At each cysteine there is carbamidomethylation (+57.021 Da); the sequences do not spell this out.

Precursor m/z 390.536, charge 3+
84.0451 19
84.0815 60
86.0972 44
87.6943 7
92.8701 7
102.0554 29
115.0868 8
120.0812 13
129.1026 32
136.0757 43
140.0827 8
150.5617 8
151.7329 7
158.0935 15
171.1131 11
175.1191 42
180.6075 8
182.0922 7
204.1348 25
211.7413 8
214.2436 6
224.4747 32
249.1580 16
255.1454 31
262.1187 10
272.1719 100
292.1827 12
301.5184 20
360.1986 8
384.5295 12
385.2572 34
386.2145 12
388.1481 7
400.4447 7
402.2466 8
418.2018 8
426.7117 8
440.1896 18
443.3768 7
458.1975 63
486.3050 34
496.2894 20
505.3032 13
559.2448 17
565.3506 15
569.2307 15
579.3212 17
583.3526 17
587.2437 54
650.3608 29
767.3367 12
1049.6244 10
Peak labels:
175.1191  y(1) +R
272.1719  y(2) +P
385.2572  y(3) +I
486.3050  y(4) +T
583.3526  y(5) +P
292.1827  y(5) 2+
458.1975  b(4)
587.2437  b(5) +E
158.0935  y(1)-NH3
255.1454  y(2)-NH3
565.3506  y(5)-H2O
440.1896  b(4)-H2O
569.2307  b(5)-H2O
767.3367  b(7)-H2O
102.0554  a(1)
559.2448  a(5)
384.5295  parent-H2O 3+
84.0451  imm(E-H2O)
86.0972  imm(L/I)
Likeliest peptide: ERGDEPTIPR [99%]
PTMs: none | Calculated monoisotopic mass: 1168.5836 Da | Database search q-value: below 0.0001 | Precursor neutral mass: 1168.586 Da | Order not shown by the fragments: E1-D4

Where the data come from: Material from Streptomyces peucetius subsp. caesius was analysed. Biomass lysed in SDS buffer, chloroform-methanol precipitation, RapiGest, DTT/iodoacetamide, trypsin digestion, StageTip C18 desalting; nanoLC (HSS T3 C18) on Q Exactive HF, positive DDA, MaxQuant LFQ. The protease here was trypsin. Instrument: Q Exactive HF; fragmentation: HCD.